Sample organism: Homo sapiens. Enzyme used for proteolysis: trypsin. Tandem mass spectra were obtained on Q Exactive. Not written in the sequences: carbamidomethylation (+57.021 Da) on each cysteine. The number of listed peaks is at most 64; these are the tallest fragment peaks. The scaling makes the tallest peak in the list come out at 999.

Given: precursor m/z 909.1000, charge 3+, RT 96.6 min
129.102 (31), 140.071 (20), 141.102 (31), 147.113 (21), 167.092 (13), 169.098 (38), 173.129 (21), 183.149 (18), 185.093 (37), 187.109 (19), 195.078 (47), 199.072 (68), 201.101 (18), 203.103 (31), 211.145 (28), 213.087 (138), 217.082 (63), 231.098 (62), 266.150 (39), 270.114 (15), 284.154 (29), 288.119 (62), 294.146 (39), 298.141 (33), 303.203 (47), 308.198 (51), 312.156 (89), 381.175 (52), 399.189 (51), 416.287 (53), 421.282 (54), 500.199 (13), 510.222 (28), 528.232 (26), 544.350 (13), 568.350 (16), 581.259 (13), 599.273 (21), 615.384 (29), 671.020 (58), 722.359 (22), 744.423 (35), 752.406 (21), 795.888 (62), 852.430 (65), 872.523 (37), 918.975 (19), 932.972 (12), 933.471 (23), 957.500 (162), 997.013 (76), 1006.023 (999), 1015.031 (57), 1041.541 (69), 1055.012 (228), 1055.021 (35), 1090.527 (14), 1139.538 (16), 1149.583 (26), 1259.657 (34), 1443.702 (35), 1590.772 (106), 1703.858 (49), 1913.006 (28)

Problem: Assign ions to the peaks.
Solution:
| m/z | ion |
|---|---|
| 147.113 | y1 |
| 303.203 | y3 |
| 416.287 | y4 |
| 544.350 | y5 |
| 615.384 | y6 |
| 308.198 | y6^2+ |
| 744.423 | y7 |
| 872.523 | y8 |
| 1259.657 | y11 |
| 1055.012 | y18^2+ |
| 1090.527 | y19^2+ |
| 231.098 | b2 |
| 129.102 | y1-H2O |
| 1443.702 | y13-H3PO4 |
| 722.359 | y13-H3PO4^2+ |
| 1590.772 | y14-H3PO4 |
| 795.888 | y14-H3PO4^2+ |
| 1703.858 | y15-H3PO4 |
| 852.430 | y15-H3PO4^2+ |
| 957.500 | y17-H3PO4^2+ |
| 1006.023 | y18-H3PO4^2+ |
| 1041.541 | y19-H3PO4^2+ |
| 1149.583 | y21-H3PO4^2+ |
| 213.087 | b2-H2O |
| 312.156 | b3-H2O |
| 399.189 | b4-H2O |
| 528.232 | b5-H2O |
| 599.273 | b6-H2O |
| 203.103 | a2 |
| 141.102 | internal-AP-CO |
| 169.098 | internal-AP |
| 183.149 | internal-PL-CO |
| 187.109 | internal-VS |
| 199.072 | internal-SE-H2O |
| 211.145 | internal-PL |
| 217.082 | internal-SE |
| 266.150 | internal-APP |
| 288.119 | internal-SEA |
| 298.141 | internal-EAP |
| 421.282 | internal-PPLL |
| 568.350 | internal-PPLLF |

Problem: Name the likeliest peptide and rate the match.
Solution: ETVSEAPPLLFS[Phospho]DEEEKEAQLGVK
Confidence: 99%
Next best: none found

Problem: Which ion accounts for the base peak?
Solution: m/z 1006.023: y18-H3PO4^2+, the last 18 residues (PPLLFSDEEEKEAQLGVK), charge 2+ after loss of phosphoric acid.

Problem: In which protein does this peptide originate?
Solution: WASH complex subunit 2A (WASHC2A, Q641Q2), residues 717 to 740; number of other genes with the same peptide: 1.

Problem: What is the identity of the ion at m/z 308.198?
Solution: m/z 308.198 corresponds to y6^2+, i.e. the last 6 residues (AQLGVK), charge 2+.